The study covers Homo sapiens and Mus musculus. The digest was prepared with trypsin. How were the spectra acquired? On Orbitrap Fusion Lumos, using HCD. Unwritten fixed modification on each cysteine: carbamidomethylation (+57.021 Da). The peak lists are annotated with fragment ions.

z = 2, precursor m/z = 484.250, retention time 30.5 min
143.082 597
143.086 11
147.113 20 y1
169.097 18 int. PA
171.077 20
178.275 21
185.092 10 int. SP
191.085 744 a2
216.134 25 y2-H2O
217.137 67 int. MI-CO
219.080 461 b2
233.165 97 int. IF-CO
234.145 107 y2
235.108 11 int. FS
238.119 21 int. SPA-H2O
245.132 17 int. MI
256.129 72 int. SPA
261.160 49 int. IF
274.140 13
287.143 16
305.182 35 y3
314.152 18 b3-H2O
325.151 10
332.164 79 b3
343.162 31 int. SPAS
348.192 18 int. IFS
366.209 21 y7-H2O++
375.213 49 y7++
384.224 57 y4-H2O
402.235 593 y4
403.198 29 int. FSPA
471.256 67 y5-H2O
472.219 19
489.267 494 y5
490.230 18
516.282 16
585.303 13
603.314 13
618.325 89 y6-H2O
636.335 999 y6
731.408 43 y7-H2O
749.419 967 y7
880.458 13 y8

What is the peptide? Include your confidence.
1. SMIFSPASK [0.99]